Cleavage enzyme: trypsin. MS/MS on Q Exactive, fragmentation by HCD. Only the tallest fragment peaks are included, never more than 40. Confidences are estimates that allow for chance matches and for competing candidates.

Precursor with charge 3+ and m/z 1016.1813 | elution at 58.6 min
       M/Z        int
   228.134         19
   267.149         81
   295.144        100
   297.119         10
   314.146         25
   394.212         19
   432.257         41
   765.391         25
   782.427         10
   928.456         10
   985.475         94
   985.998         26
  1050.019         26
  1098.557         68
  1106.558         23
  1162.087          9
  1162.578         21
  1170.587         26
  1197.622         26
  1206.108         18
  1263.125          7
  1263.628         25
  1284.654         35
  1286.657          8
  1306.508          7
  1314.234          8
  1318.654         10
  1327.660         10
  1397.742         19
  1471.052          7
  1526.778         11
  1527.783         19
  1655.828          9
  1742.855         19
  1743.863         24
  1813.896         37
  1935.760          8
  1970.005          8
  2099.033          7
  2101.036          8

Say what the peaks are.
228.134 internal-VQ, 267.149 a2, 295.144 b2, 314.146 internal-QNA, 394.212 b3, 432.257 y3, 765.391 y6, 928.456 y7, 985.475 y8, 1050.019 y19^2, 1098.557 y9, 1106.558 y20^2, 1162.087 y21-17^2, 1162.578 y21-17^2 iso1, 1170.587 y21^2, 1197.622 y10, 1206.108 y22^2, 1263.125 y23^2, 1284.654 y11, 1286.657 b12-18, 1318.654 y24-17^2, 1397.742 y12, 1526.778 y13, 1527.783 y13 iso1, 1655.828 y14, 1742.855 y15, 1743.863 y15 iso1, 1813.896 y16, 1970.005 y18, 2099.033 y19, 2101.036 b20-18

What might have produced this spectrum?
FFVQNAQLEGVASEELSVLGYAFDKER - very high

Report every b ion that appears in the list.
b2 and b3.

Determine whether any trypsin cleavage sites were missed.
1 skipped, after K25.

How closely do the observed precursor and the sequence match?
m/z calculated: 1016.1767. Resulting error: +4.5 ppm.

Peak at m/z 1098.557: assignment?
At m/z 1098.557: y9, corresponding to the last 9 residues (LGYAFDKER), charge 1+.